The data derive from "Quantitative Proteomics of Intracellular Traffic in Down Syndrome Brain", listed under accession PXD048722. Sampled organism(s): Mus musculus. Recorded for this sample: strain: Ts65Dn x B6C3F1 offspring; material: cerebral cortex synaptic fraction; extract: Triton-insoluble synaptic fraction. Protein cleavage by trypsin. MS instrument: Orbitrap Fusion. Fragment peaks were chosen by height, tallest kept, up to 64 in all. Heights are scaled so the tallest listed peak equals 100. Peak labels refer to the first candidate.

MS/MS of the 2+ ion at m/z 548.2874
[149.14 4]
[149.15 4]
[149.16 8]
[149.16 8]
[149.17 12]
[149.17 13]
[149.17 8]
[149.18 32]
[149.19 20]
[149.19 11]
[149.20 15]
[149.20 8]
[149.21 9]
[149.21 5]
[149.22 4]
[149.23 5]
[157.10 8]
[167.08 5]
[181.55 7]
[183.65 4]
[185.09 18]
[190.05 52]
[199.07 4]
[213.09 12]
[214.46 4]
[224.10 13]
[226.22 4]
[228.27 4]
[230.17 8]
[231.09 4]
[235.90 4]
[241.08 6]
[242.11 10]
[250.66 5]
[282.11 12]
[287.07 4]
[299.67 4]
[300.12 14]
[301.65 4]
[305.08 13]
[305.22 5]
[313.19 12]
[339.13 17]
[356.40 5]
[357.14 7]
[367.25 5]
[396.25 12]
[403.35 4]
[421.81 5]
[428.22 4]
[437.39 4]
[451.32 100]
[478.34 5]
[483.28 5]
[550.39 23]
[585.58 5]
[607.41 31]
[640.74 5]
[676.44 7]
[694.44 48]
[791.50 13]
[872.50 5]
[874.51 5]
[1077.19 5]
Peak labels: {"y1": 451.32, "y2": 550.39, "y3": 607.41, "y4": 694.44, "y5": 791.50, "y5^2": 396.25, "b1": 190.05, "b2": 305.08, "y4-H2O": 676.44, "b2-CH4SO": 241.08, "b2-H2O": 287.07, "int(GV)": 157.10, "int(PS-H2O)": 167.08, "int(PS)": 185.09, "int(DP)": 213.09, "int(PSG-H2O)": 224.10, "int(PSG)": 242.11, "int(DPS-H2O)": 282.11, "int(DPS)": 300.12, "int(DPSG)": 357.14, "whole tag": 305.22}
Peptide candidates:
#1 [Acetyl]-M[Oxidation]DPSGVK[TMTpro], 0.99
Modifications: acetylation on the N-terminus, oxidation on M1 and a TMTpro tag on K7 | Calculated mass: 1094.5603 Da | Precursor error: -0.0 ppm | Protein match: Spectrin alpha chain, non-erythrocytic 1 (Sptan1, P16546) | Protein positions: 1-7 | Organism: Mus musculus | Order taken from the database: none